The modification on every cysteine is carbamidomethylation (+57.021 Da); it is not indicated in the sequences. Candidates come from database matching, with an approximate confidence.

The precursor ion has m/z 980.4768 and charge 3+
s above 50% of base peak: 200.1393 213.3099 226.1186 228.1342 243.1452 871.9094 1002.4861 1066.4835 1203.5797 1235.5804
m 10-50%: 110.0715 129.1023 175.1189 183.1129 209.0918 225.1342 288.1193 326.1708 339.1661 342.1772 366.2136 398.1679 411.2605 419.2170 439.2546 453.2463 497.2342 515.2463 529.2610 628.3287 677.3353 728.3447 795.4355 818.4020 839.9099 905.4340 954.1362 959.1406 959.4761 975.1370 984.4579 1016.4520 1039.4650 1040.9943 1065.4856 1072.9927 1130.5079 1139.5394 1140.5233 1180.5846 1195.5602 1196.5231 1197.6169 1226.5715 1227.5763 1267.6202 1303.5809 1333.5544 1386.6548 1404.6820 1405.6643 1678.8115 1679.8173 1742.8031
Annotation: 175.12 [y1 +R], 1066.48 [y9], 1742.80 [y15], 871.91 [y15(2+)], 1016.45 [y18(2+) +SSD], 1072.99 [y19(2+) +I], 1130.51 [y20(2+) +D], 1235.58 [y22(2+) +PL], 228.13 [b2 +NI], 342.18 [b3 +N], 795.44 [b7], 1197.62 [b11], 818.40 [y7-CH4SO], 905.43 [y8-CH4SO], 1002.49 [y9-CH4SO], 1139.54 [y10-CH4SO], 1678.81 [y15-CH4SO], 839.91 [y15-CH4SO(2+)], 984.46 [y18-CH4SO(2+)], 1040.99 [y19-CH4SO(2+)], 1203.58 [y22-CH4SO(2+)], 1226.57 [y22-H2O(2+)], 1404.68 [y25-NH3(2+)], 453.25 [b4-NH3], 1180.58 [b11-NH3], 200.14 [a2], 959.14 [precursor-CH4SO(3+)], 326.17 [internal PLD], 439.25 [internal PLDI], 677.34 [internal PLNQSH], 110.07 [immonium H], 959.48 [precursor-CH4SO(3+) isotope], 1679.82 [y15-CH4SO isotope]
Candidate: NINKPLDISSDPLNQSHPSGM[+15.9949]LCVMR
Confidence: 60%
Close rivals: NINKPLDISSDPLNQSHPSGMLCVM[+15.9949]R, probability 30%
From protein: A-kinase anchor protein 11 (AKAP11, Q9UKA4)
Location: 103-128

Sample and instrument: Conditions of this sample: material: SDS-PAGE gel band of immunoprecipitate; treatment: immunoprecipitation with monoclonal antibody; extract: antibody pull-down, in-gel digest. The protease here was trypsin. For these spectra the fragmentation method was HCD.